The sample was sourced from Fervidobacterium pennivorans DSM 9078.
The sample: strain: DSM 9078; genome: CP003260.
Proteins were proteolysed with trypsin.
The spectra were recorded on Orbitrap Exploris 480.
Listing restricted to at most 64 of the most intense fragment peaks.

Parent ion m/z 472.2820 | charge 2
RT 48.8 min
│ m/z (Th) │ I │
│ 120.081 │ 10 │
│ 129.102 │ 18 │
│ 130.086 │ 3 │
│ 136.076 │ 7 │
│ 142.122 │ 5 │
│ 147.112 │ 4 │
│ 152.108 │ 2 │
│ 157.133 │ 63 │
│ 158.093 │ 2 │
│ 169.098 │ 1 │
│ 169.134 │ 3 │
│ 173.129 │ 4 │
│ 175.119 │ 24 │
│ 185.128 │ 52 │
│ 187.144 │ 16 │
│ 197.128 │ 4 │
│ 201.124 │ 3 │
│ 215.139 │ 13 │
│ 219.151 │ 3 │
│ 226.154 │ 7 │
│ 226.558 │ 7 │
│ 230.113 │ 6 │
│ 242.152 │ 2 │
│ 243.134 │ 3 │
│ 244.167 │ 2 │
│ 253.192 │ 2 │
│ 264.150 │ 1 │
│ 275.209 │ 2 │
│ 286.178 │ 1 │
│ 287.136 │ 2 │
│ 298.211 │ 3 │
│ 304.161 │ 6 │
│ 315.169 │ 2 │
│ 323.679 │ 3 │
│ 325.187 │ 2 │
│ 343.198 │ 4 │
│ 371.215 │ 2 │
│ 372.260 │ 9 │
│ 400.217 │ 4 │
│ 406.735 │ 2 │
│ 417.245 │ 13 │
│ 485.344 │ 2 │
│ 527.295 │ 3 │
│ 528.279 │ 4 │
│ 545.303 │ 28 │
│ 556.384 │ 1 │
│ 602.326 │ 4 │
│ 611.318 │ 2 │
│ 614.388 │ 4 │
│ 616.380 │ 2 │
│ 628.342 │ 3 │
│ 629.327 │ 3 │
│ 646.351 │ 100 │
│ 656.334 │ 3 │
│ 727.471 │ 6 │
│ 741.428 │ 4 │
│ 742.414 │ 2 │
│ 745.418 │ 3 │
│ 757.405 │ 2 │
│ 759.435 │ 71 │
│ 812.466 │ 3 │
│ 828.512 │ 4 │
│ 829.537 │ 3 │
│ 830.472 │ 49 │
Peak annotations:
y1 +R	175.119
y2 +E	304.161
y3 +L	417.245
y4 +Q	545.303
y5 +T	646.351
y5²⁺	323.679
y6 +I	759.435
y7 +A	830.472
b2 +LA	185.128
b3 +I	298.211
y1-NH3	158.093
y2-NH3	287.136
y3-NH3	400.217
y4-H2O	527.295
y4-NH3	528.279
y4-H2O²⁺	264.150
y5-H2O	628.342
y5-NH3	629.327
y5-NH3²⁺	315.169
y6-H2O	741.428
y6-NH3	742.414
y6-H2O²⁺	371.215
y7-H2O	812.466
y7-H2O²⁺	406.735
a2	157.133
internal IT-CO	187.144
internal IT-H2O	197.128
internal IT	215.139
internal TQ	230.113
internal LE	243.134
internal AIT	286.178
internal ITQ-H2O	325.187
internal ITQ	343.198
Likeliest peptide: LAITQLER
Estimated confidence: firm
Lower-ranked matches: -
Modifications: none
Theoretical neutral mass: 942.5498 Da
Precursor error: -0.4 ppm
Share of listed intensity explained: 80%
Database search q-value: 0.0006
From protein: ABC-type maltose transport systems, permease component (Ferpe_0982, H9UC49)
Residues: 409-416
Precursor neutral mass: 942.549 Da